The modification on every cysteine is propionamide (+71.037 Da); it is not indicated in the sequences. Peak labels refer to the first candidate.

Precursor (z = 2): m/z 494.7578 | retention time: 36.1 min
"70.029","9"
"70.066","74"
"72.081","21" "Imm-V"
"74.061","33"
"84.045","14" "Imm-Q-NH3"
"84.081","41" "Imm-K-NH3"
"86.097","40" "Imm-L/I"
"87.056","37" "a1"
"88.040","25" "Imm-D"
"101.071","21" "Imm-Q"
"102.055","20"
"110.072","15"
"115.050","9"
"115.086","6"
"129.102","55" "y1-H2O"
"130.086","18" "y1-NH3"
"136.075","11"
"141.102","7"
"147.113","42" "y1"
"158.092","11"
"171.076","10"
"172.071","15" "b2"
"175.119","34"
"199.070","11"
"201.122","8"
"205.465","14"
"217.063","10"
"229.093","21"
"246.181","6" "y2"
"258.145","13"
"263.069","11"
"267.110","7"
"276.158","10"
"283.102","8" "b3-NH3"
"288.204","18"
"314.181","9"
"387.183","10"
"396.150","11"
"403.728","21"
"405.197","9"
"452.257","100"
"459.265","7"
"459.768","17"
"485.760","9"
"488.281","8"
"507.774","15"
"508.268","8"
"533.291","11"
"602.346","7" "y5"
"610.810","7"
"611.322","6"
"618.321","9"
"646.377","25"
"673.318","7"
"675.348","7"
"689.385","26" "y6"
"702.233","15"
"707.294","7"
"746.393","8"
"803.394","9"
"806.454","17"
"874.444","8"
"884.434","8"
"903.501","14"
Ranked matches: {"NGQSQDLVK": "99%"}
PTMs: none; Formula: C40H69N13O16; Calculated monoisotopic mass: 987.4985 Da; Matched intensity: 34%; Cleavages seen: 5 of 8; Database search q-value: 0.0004; From protein: Dynamin-binding protein (DNMBP, Q6XZF7); Position in protein: 1483-1491; Residues the ladder does not order: N1-G2, Q5-L7

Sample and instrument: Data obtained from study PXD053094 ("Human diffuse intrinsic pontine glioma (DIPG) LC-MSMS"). Species sampled: Homo sapiens. The enzyme used for digestion was trypsin. The instrument in this experiment was Q Exactive HF; ions were fragmented by HCD.